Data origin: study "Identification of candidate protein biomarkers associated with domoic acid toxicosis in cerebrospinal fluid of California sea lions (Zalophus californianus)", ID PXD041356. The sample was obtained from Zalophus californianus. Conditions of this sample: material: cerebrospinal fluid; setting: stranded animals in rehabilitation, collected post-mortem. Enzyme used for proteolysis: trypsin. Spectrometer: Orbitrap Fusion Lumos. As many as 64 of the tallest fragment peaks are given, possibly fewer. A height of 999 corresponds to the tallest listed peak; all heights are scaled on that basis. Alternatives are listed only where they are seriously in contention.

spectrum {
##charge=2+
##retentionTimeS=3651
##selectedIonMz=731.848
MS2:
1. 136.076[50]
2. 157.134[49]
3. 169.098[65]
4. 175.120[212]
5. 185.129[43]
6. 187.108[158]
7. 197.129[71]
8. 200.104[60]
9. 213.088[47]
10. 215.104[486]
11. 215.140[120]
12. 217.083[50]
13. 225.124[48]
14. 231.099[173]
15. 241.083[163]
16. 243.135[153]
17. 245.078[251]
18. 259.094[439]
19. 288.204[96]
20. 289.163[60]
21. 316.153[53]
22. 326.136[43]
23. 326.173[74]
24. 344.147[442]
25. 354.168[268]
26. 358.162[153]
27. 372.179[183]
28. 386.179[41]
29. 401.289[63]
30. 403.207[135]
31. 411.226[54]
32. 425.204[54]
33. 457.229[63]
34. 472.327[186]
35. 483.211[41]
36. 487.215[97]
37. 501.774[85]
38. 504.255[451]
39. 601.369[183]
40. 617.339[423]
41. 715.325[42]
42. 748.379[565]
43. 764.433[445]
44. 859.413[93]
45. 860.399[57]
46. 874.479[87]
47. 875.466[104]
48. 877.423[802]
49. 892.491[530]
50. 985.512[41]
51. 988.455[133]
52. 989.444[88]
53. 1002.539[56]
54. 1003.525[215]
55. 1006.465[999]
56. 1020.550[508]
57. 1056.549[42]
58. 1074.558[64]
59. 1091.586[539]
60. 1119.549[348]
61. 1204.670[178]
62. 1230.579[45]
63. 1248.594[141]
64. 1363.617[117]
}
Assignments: 175.12: y1 +R, 289.16: y2 +N, 403.21: y3 +N, 504.26: y4 +T, 617.34: y5 +L, 748.38: y6 +M, 877.42: y7 +E, 1006.47: y8 +E, 1119.55: y9 +L, 1248.59: y10 +E, 1363.62: y11 +D, 215.10: b2 +VD, 344.15: b3 +E, 457.23: b4 +L, 386.18: y3-NH3, 859.41: y7-H2O, 860.40: y7-NH3, 988.46: y8-H2O, 989.44: y8-NH3, 1230.58: y10-H2O, 326.14: b3-H2O, 187.11: a2, 316.15: a3, 197.13: int. LT-H2O, 215.14: int. LT, 217.08: int. DE-CO, 225.12: int. EL-H2O, 243.14: int. EL, 245.08: int. DE, 358.16: int. DEL
Putative IDs:
1. VDELEEMLTNNR, 99%
Mods: none; Monoisotopic mass: 1461.6770 Da; Backbone bonds with an ion: 11 of 11; Protein match: NADH dehydrogenase [ubiquinone] iron-sulfur protein 2, mitochondrial (NDUFS2, A0A6J2ECS5); Species: Zalophus californianus; Order taken from the database: none
Probable co-eluting peptide: EELAQQYEAILR/2 at m/z 731.88, with 259.09: b2, 288.20: y2, 372.18: b3, 401.29: y3, 472.33: y4, 601.37: y5, 764.43: y6, 892.49: y7, 1020.55: y8, 1091.59: y9, 1204.67: y10